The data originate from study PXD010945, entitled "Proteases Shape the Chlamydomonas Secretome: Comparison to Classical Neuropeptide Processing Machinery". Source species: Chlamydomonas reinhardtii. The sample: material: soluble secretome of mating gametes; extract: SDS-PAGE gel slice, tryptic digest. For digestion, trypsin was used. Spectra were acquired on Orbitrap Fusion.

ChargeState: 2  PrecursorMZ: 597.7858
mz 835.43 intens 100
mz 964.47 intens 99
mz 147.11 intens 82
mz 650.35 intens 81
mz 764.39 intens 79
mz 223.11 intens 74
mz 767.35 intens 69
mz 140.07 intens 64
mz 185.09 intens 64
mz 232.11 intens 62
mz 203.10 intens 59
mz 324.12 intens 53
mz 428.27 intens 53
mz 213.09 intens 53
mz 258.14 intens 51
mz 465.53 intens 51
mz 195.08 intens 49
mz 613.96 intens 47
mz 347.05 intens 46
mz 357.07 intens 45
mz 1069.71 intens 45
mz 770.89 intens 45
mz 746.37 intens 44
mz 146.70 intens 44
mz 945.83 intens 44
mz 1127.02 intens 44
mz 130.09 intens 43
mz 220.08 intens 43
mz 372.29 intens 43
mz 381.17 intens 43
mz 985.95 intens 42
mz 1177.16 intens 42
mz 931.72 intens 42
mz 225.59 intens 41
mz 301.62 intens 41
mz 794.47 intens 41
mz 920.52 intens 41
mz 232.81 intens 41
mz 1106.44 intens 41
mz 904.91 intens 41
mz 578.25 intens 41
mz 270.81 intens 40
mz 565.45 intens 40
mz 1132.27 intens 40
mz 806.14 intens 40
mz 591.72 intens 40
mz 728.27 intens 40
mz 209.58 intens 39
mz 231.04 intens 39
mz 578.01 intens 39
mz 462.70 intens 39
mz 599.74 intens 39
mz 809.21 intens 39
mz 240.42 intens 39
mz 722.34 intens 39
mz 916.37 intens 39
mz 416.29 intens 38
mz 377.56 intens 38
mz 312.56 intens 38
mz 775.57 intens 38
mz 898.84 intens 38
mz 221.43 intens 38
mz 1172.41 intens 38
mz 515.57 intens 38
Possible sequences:
1) ETEANNFLEK - very high, 99%
Modified residues: none | Elemental formula: C51H79N13O20 | Monoisotopic mass: 1193.5564 Da | Bond coverage: 5 of 9 | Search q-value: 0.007 | Protein match: Proteasome subunit alpha type (CHLRE_17g705400v5, A8IRE2) | Residues: 171-180 | Protein's organism: Chlamydomonas reinhardtii
Fragment ions:
mz 835.43 intens 100 <y7>
mz 964.47 intens 99 <y8>
mz 147.11 intens 82 <y1>
mz 650.35 intens 81 <y5>
mz 764.39 intens 79 <y6>
mz 223.11 intens 74 <?>
mz 767.35 intens 69 <?>
mz 140.07 intens 64 <?>
mz 185.09 intens 64 <?>
mz 232.11 intens 62 <?>
mz 203.10 intens 59 <a2>
mz 324.12 intens 53 <?>
mz 428.27 intens 53 <?>
mz 213.09 intens 53 <b2-H2O>
mz 258.14 intens 51 <y2-H2O>
mz 465.53 intens 51 <?>
mz 195.08 intens 49 <?>
mz 613.96 intens 47 <?>
mz 347.05 intens 46 <?>
mz 357.07 intens 45 <?>
mz 1069.71 intens 45 <?>
mz 770.89 intens 45 <?>
mz 746.37 intens 44 <?>
mz 146.70 intens 44 <?>
mz 945.83 intens 44 <?>
mz 1127.02 intens 44 <?>
mz 130.09 intens 43 <y1-NH3>
mz 220.08 intens 43 <?>
mz 372.29 intens 43 <?>
mz 381.17 intens 43 <?>
mz 985.95 intens 42 <?>
mz 1177.16 intens 42 <?>
mz 931.72 intens 42 <?>
mz 225.59 intens 41 <?>
mz 301.62 intens 41 <?>
mz 794.47 intens 41 <?>
mz 920.52 intens 41 <?>
mz 232.81 intens 41 <?>
mz 1106.44 intens 41 <?>
mz 904.91 intens 41 <?>
mz 578.25 intens 41 <?>
mz 270.81 intens 40 <?>
mz 565.45 intens 40 <?>
mz 1132.27 intens 40 <?>
mz 806.14 intens 40 <?>
mz 591.72 intens 40 <?>
mz 728.27 intens 40 <?>
mz 209.58 intens 39 <?>
mz 231.04 intens 39 <?>
mz 578.01 intens 39 <?>
mz 462.70 intens 39 <?>
mz 599.74 intens 39 <?>
mz 809.21 intens 39 <?>
mz 240.42 intens 39 <?>
mz 722.34 intens 39 <?>
mz 916.37 intens 39 <?>
mz 416.29 intens 38 <?>
mz 377.56 intens 38 <?>
mz 312.56 intens 38 <?>
mz 775.57 intens 38 <?>
mz 898.84 intens 38 <?>
mz 221.43 intens 38 <?>
mz 1172.41 intens 38 <?>
mz 515.57 intens 38 <?>